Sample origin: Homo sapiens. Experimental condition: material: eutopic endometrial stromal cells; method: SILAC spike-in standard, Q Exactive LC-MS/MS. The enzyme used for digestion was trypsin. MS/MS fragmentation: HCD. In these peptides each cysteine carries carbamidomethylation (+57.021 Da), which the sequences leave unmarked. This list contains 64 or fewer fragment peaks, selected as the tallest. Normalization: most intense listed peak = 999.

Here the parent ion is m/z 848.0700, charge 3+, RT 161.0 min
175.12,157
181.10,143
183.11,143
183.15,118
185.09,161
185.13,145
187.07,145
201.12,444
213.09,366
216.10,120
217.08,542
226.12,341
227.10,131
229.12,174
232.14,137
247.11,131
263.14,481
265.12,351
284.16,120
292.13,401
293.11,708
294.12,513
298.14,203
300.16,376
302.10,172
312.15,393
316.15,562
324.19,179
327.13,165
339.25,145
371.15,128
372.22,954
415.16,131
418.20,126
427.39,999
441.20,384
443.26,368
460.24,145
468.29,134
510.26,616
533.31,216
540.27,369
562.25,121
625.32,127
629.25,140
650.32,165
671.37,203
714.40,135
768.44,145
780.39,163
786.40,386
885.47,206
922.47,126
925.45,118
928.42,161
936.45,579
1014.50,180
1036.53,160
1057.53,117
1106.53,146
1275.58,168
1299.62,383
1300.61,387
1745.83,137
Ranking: {"TDVTAPDVEVSQPGMEVDVEAPGAK as its M+1 isotope": "medium, 75%", "TDVTAPDVEVSQ[Deamidated]PGMEVDVEAPGAK": "very low, 15%"}
Protein match: Protein AHNAK2 (AHNAK2, Q8IVF2)
Residues: 3095-3119
Explained peaks for the first candidate:
ion	m/z
y2-NH3	201.12
b2	217.08
int APG	226.12
b3-H2O	298.14
int VEA	300.16
int PDV	312.15
b3	316.15
y4	372.22
int PGME	415.16
int PDVE	441.20
y5	443.26
int PDVEV	540.27
int PGMEVD	629.25
y13(2+)	650.32
y7	671.37
y8	786.40
y9	885.47
b9	928.42
y13	1299.62